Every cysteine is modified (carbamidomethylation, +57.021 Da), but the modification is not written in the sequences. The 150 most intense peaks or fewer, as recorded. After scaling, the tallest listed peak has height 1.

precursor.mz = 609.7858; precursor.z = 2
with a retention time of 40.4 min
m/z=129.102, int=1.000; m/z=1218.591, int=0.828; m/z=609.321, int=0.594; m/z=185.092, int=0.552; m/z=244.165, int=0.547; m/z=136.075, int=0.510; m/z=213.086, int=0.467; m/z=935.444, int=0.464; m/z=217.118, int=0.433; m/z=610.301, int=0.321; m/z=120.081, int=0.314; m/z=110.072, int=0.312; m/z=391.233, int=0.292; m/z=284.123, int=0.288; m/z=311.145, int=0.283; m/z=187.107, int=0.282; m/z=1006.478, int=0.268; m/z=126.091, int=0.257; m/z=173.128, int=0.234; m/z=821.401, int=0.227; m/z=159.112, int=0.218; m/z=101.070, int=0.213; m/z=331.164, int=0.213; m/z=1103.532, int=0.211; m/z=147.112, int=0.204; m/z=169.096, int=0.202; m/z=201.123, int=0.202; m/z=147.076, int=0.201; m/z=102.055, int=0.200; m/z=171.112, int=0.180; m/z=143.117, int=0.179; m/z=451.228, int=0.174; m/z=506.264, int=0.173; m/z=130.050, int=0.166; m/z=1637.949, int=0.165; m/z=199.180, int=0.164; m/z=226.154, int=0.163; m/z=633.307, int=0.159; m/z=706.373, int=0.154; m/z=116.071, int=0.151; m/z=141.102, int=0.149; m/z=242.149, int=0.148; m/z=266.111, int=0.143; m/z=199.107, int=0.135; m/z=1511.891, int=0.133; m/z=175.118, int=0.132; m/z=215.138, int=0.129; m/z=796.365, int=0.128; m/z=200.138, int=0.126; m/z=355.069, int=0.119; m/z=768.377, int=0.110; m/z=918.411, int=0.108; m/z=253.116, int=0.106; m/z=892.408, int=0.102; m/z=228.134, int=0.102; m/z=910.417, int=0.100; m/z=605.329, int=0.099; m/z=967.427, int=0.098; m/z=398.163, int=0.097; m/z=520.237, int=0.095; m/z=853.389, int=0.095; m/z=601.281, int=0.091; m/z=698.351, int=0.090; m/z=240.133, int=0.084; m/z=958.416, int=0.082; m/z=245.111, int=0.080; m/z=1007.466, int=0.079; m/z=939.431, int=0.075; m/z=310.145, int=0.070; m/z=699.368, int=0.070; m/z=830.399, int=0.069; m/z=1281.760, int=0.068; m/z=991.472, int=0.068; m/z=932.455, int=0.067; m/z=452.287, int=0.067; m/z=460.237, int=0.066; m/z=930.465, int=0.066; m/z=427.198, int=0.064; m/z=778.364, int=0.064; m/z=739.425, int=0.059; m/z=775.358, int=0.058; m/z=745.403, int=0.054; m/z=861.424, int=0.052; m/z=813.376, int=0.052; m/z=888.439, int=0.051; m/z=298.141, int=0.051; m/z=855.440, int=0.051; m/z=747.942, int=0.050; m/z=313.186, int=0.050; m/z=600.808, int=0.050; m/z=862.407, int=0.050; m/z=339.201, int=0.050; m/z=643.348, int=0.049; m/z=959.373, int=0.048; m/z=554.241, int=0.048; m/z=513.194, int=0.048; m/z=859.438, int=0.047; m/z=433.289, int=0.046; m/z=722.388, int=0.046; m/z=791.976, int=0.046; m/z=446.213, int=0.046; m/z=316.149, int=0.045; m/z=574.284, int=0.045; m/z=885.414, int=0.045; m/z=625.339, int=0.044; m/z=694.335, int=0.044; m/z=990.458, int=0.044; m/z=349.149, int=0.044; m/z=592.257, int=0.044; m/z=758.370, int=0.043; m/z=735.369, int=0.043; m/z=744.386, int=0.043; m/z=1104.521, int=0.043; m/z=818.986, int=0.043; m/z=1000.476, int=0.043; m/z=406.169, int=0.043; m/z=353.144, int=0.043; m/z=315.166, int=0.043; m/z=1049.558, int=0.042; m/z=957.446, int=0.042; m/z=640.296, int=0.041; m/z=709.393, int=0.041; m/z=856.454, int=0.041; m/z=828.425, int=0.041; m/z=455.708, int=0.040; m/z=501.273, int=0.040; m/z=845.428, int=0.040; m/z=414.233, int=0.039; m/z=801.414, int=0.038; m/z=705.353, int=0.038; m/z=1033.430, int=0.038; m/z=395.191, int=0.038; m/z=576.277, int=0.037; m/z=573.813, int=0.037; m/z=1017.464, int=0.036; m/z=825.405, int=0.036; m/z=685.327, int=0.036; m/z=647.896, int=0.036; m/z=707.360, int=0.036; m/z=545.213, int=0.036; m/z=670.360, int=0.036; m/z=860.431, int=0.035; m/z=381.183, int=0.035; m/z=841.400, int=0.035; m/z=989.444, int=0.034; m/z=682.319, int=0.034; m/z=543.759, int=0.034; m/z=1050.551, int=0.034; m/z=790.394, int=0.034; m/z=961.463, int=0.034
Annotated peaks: y1-H2O (129.10); a2 (185.09); y2 (244.17); b2 (213.09); y8 (935.44); imm(F) (120.08); y3 (391.23); b3 (284.12); y9 (1006.48); y7 (821.40); y10 (1103.53); y1 (147.11); y4 (506.26); y2-H2O (226.15); y6 (706.37); b3-H2O (266.11); y8-NH3 (918.41); y5 (605.33); b4 (398.16); internal DTV-H2O (298.14); b5 (513.19); internal DTV (316.15); y9-NH3 (989.44); y10-NH3^2+ (543.76)
Leading candidate: DPANDTVDFPK (prob. 0.99)
PTMs: none | Error: +0.5 ppm | Explained intensity: 32% | Backbone bonds with an ion: 10 of 10 | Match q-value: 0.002 | Measured neutral mass: 1217.557 Da | Residues the ladder does not order: none

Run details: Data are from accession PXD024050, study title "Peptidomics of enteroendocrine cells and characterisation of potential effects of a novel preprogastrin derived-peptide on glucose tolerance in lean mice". Organism(s): Mus musculus. Note that the peptides were measured with no protease digestion. Recorded on Q Exactive.